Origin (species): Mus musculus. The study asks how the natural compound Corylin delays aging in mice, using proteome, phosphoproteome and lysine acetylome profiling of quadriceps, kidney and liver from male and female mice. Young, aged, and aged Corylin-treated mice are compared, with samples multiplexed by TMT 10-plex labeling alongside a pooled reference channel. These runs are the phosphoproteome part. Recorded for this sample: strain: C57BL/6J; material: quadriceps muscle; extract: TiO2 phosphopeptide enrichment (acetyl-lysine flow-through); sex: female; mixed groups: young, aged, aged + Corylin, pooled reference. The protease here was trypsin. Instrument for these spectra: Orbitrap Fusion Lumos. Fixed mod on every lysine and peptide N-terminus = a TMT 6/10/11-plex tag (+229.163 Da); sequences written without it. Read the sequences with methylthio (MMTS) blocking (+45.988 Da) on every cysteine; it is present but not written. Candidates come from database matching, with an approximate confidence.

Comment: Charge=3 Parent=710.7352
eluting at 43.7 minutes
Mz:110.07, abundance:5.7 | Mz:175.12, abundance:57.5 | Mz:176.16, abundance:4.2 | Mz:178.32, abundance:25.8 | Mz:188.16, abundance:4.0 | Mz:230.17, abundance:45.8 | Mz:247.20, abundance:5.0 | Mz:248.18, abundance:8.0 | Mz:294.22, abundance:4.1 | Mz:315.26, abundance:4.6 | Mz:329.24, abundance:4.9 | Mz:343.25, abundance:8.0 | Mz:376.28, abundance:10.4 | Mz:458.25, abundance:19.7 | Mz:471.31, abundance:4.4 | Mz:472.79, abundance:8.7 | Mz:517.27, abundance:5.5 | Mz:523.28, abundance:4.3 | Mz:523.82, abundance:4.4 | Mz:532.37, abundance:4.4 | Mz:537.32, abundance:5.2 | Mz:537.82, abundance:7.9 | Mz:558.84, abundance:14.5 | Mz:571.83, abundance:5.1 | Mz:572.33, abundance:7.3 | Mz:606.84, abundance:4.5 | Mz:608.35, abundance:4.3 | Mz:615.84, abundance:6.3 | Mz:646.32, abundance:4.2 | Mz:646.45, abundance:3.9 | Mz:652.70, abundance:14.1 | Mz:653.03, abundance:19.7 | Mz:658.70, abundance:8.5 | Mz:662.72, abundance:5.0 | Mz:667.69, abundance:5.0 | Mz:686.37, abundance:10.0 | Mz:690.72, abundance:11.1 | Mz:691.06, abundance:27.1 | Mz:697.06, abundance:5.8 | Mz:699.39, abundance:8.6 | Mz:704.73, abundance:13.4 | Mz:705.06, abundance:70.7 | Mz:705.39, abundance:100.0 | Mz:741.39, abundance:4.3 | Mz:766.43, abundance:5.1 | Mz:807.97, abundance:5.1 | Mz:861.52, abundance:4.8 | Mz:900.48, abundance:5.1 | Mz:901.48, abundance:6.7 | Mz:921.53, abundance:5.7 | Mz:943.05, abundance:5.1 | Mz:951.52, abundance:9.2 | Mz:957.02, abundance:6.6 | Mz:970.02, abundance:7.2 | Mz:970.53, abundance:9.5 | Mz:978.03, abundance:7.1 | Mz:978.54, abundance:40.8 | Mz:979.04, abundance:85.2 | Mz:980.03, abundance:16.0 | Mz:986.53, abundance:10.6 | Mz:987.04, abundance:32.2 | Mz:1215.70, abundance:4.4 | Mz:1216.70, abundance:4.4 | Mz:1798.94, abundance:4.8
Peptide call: LQEKEELRELNDR - confident
Theoretical neutral mass: 2129.1846 Da | Precursor error: -0.4 ppm | Cleavages seen: 6 of 12 | Neutral mass: 2129.184 Da
Identified fragments: 175.12 = y1 | 230.17 = whole tag | 315.26 = a1 | 343.25 = b1 | 458.25 = y7++ | 471.31 = b2 | 517.27 = y4 | 608.35 = b6++ | 646.32 = y5 | 704.73 = precursor-H2O+++ | 705.06 = precursor-NH3+++ | 705.39 = precursor-NH3+++ 13C | 970.02 = b12-NH3++ | 970.53 = b12-NH3++ 13C | 978.54 = b12++ | 979.04 = b12++ 13C | 1215.70 = b6 | 1216.70 = b6 13C